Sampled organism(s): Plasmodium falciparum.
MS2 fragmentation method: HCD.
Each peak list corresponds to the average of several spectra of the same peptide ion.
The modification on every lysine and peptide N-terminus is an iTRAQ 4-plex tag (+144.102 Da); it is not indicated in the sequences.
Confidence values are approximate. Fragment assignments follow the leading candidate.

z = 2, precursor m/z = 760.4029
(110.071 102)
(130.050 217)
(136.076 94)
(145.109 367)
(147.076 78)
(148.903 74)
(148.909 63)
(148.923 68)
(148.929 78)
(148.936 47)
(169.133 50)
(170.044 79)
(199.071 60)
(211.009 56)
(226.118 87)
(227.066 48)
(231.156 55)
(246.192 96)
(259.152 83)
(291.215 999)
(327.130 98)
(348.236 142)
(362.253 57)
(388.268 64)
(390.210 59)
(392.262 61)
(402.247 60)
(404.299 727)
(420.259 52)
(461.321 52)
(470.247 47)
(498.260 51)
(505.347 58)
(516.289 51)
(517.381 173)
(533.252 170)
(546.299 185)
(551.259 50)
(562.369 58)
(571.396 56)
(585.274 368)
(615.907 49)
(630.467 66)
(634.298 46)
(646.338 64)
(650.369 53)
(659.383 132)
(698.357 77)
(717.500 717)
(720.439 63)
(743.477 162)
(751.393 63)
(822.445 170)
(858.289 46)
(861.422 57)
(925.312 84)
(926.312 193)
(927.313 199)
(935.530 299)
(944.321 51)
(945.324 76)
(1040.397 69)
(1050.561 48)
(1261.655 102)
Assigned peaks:
m/z 390.21: y3 +TNR
m/z 546.30: y5 +GV
m/z 659.38: y6 +L
m/z 822.45: y7 +Y
m/z 935.53: y8 +I
m/z 1050.56: y9 +D
m/z 1261.66: y11 +PN
m/z 259.15: b1 +N
m/z 470.25: b3 +PN
m/z 585.27: b4 +D
m/z 698.36: b5 +I
m/z 861.42: b6 +Y
m/z 231.16: a1
m/z 751.39: parent-H2O²⁺
m/z 327.13: internal PND
m/z 136.08: imm(Y)
m/z 145.11: cleaved tag
Assignment: NPNDIYLGVTNR [confident]
Calculated mass: 1518.7912 Da
Bonds covered: 7 of 11